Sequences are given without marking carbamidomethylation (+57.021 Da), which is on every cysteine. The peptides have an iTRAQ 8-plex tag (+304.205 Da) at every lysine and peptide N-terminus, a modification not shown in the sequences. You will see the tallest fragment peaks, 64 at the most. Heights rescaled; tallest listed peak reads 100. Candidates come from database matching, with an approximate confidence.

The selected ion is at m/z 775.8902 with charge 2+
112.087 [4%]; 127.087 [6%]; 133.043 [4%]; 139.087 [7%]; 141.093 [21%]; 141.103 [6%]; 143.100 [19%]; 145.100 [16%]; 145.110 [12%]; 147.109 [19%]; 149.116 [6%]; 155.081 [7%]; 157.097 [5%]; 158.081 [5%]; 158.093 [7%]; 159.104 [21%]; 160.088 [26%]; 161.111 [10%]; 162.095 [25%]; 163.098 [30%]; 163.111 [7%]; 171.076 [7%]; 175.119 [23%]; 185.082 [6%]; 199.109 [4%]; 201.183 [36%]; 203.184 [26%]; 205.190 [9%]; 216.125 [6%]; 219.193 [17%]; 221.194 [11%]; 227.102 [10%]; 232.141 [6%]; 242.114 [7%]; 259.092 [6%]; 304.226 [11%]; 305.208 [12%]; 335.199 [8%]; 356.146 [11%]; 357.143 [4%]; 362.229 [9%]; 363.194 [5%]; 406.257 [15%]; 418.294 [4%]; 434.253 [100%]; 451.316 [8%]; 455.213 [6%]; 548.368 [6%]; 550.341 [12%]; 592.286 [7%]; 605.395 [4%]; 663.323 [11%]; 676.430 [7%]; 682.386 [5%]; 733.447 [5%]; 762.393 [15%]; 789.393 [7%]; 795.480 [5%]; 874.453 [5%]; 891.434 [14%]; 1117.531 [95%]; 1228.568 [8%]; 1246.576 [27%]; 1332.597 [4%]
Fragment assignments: 175.12 y1, 232.14 y2, 592.29 y5, 663.32 y6, 762.39 y7, 891.43 y8, 1117.53 y10, 434.25 b1, 789.39 b4, 158.09 y1-NH3, 406.26 a1, 356.15 PEE internal, 455.21 PEEV internal, 112.09 imm(R-NH3), 133.04 imm(C(cam))
Candidates: {"EPEEVATCVGR": "99%"}
Mods: only the fixed ones
Formula: C57[13C]7H107N18[15N]O23S
Theoretical neutral mass: 1549.7713 Da
Precursor mass error: -3.5 ppm
Explained intensity: 37%
Bonds covered: 7 of 10
Protein: Cell surface glycoprotein MUC18 (MCAM, P43121)
Organism: Homo sapiens
Order not shown by the fragments: P2-E3, T7-V9

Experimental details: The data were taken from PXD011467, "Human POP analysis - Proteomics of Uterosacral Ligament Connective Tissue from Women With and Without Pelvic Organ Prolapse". The material is from Homo sapiens. Experimental condition: material: uterosacral ligament connective tissue. Proteolysis: trypsin. The data come from Q Exactive.